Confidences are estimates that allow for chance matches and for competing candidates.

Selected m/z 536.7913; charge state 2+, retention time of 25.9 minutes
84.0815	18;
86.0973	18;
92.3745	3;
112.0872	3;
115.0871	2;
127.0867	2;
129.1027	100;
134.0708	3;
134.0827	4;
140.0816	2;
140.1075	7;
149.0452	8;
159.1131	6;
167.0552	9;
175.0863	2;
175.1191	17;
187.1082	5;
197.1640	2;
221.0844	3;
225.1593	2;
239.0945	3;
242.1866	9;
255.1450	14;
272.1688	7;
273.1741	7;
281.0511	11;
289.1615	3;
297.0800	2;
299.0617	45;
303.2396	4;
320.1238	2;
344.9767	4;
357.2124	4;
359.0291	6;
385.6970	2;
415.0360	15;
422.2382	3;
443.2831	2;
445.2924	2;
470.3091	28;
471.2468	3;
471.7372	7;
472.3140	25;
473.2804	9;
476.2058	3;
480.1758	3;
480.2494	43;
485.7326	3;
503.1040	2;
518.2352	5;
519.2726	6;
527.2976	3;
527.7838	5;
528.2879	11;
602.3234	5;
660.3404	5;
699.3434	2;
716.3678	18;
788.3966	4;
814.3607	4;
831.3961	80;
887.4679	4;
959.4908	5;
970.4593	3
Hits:
1) LKDNEK[+56.0262]NR - 90%
Modifications: propionylation on K6
Chemical formula: C44H77N15O16
Calculated monoisotopic mass: 1071.5673 Da
Precursor mass error: +0.7 ppm
Cleavages seen: 7 of 7
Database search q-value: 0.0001
Protein: Spliceosome RNA helicase DDX39B (DDX39B, Q13838)
Observed mass: 1071.568 Da
Ion assignments:
  175.1191 y_1 +R
  289.1615 y_2 +N
  473.2804 y_3 +K[+56.0262]
  602.3234 y_4 +E
  716.3678 y_5 +N
  831.3961 y_6 +D
  959.4908 y_7 +K
  480.2494 y_7^2+
  242.1866 b_2 +LK
  357.2124 b_3 +D
  699.3434 y_5-17
  814.3607 y_6-17
  471.7372 y_7-17^2+
  225.1593 b_2-17
  527.7838 precursor-18^2+
  84.0815 immonium K-17
  86.0973 immonium L/I
  112.0872 immonium R-17

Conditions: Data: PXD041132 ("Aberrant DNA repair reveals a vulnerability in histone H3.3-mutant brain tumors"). The biological material was derived from Homo sapiens. Sample conditions: strain: U2OS; material: cells (histone gel bands from total extract). Digestion: trypsin. MS2 spectra: HCD, acquired on Q Exactive HF.